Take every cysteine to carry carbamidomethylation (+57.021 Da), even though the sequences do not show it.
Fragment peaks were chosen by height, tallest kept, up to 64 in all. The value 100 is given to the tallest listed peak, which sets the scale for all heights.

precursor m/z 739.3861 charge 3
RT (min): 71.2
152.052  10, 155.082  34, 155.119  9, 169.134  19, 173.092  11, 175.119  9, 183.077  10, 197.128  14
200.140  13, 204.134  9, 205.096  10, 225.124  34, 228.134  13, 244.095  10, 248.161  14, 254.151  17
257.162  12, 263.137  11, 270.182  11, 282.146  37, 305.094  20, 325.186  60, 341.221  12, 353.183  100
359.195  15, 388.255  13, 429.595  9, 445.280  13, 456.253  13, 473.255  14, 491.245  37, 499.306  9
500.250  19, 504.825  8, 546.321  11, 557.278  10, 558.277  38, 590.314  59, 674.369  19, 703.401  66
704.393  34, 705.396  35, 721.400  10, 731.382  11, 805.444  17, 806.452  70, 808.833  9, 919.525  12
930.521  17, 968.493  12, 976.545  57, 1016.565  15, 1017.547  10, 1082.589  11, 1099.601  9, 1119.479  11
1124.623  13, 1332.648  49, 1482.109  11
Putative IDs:
1) (fo)-KIWAFGPDTNGANLLVDQTK	0.25
2) K(fo)IWAFGPDTNGANLLVDQTK	0.10
3) none of these	0.65
Marked peaks for the leading candidate:
152.052  10 none, 155.082  34 none, 155.119  9 none, 169.134  19 none, 173.092  11 none, 175.119  9 none, 183.077  10 none, 197.128  14 none
200.140  13 none, 204.134  9 none, 205.096  10 none, 225.124  34 none, 228.134  13 none, 244.095  10 none, 248.161  14 y2, 254.151  17 none
257.162  12 none, 263.137  11 none, 270.182  11 b2, 282.146  37 none, 305.094  20 none, 325.186  60 none, 341.221  12 none, 353.183  100 none
359.195  15 y3-NH3, 388.255  13 none, 429.595  9 none, 445.280  13 none, 456.253  13 b3, 473.255  14 none, 491.245  37 y4, 499.306  9 none
500.250  19 none, 504.825  8 none, 546.321  11 none, 557.278  10 none, 558.277  38 none, 590.314  59 y5, 674.369  19 b5, 703.401  66 y6
704.393  34 none, 705.396  35 none, 721.400  10 none, 731.382  11 b6, 805.444  17 none, 806.452  70 none, 808.833  9 none, 919.525  12 none
930.521  17 y8, 968.493  12 none, 976.545  57 none, 1016.565  15 none, 1017.547  10 none, 1082.589  11 none, 1099.601  9 none, 1119.479  11 none
1124.623  13 none, 1332.648  49 none, 1482.109  11 none

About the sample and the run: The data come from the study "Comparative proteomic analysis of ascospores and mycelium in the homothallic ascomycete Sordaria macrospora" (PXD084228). The biological source of the sample is Sordaria macrospora. Sample conditions: genotype: wild type; medium: SWG medium. Enzymatic digestion was performed using trypsin. Instrument = Q Exactive HF; fragmentation = HCD.